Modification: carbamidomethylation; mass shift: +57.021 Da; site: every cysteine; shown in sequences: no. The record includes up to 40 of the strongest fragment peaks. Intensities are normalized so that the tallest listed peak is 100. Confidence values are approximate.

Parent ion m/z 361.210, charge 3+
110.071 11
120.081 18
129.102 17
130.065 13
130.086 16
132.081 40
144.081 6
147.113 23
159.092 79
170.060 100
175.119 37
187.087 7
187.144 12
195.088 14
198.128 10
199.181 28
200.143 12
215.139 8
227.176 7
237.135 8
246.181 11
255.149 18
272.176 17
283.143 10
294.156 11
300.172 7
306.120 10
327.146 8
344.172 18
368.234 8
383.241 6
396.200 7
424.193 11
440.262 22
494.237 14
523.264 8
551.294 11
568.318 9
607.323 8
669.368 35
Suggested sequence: WLLTQGHVK
Estimated confidence: 0.99
Mods: none; Calculated monoisotopic mass: 1080.6080 Da; Matched intensity: 40%; Bonds covered: 7 of 8; Protein's organism: Homo sapiens; Order not fixed by the main ion series: W1-L2
What each peak is: immonium H (110.07), y1-18 (129.10), y1-17 (130.09), y1 (147.11), immonium W (159.09), y2 (246.18), a2 (272.18), GHV internal (294.16), b2 (300.17), y3 (383.24), TQGH internal (424.19), y4 (440.26), y5-17 (551.29), y5 (568.32), y6 (669.37)

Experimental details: Taxon: Homo sapiens. Recorded for this sample: clinical group: histologically normal; time: adult; material: liver; extract: basic reversed-phase peptide fractionation; method: basic reversed-phase fractionation, LTQ Orbitrap Elite; fraction: 06. Cleaved with trypsin. Fragmentation | HCD.